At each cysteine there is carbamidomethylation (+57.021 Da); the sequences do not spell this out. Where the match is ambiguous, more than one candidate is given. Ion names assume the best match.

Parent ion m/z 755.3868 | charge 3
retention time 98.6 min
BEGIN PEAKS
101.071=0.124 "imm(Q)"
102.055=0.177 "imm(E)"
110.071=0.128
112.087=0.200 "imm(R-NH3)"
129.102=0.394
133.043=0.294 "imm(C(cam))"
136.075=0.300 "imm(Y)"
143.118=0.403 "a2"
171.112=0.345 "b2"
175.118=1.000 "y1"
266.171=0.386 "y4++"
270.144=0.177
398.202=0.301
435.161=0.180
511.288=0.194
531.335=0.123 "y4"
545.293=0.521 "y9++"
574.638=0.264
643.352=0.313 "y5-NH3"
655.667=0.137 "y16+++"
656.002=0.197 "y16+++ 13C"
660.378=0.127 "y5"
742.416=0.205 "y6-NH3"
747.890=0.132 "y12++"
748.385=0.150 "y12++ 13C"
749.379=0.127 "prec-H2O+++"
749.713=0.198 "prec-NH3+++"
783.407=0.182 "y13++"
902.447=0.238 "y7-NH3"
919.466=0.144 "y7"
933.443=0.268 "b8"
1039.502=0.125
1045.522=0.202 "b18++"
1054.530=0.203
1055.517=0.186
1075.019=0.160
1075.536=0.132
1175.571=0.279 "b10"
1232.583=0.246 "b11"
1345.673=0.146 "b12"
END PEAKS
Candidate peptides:
- VAEQDRAYLEGLCVESLRR, 99%
Molecular formula: C95H158N30O32S
Theoretical neutral mass: 2263.1379 Da
Precursor neutral mass: 2263.139 Da

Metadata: The sample was prepared from Homo sapiens. The sample: material: peripheral blood mononuclear cells; treatment: inflammatory stimulation; extract: cytoplasmic protein fraction; method: Q Exactive, shotgun LC-MS/MS. MS/MS fragmentation: HCD.